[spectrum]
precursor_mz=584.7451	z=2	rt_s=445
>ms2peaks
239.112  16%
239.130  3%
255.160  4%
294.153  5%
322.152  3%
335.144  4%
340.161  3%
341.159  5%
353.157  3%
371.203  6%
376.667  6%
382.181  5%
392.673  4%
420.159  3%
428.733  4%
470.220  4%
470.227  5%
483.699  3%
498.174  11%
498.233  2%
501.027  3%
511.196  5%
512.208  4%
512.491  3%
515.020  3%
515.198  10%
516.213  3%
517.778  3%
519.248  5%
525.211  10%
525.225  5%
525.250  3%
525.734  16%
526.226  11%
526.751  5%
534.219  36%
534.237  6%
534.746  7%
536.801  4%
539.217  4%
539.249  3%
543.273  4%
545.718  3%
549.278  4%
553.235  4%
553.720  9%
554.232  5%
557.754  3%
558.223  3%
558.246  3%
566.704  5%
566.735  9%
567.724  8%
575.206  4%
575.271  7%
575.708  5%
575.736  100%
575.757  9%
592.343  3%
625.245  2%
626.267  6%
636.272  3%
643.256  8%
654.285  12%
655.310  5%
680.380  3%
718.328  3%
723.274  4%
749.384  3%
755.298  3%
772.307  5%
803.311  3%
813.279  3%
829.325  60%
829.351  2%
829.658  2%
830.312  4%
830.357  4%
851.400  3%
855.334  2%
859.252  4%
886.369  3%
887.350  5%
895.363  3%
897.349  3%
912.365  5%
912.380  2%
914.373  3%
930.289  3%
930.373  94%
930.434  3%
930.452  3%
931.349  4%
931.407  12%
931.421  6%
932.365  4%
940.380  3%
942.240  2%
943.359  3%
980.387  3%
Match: THTGEQPY[Phospho]R
Estimated probability: 0.99
Modified residues: phosphorylation on Y8 | Precursor error: +4.0 ppm | Backbone bonds with an ion: 6 of 8 | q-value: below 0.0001 | Order not fixed by the main ion series: P7-R9
Fragment annotation: b2 (239.112) | b3-18 (322.152) | b3 (340.161) | y3-17 (498.174) | a5 (498.233) | y3 (515.198) | y8-18^2+ (525.211) | b5 (526.226) | y8^2+ (534.219) | precursor-18^2+ (575.736) | y4-18 (625.245) | b6-18 (636.272) | y4 (643.256) | b6 (654.285) | y5 (772.307) | y6 (829.325) | y7-18 (912.365) | y7 (930.373)

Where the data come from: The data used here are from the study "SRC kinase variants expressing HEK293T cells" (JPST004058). This one is from Homo sapiens. The sample: strain: HEK293T; material: cell lysate; extract: TiO2 phosphopeptide enrichment. The proteins underwent trypsin digestion.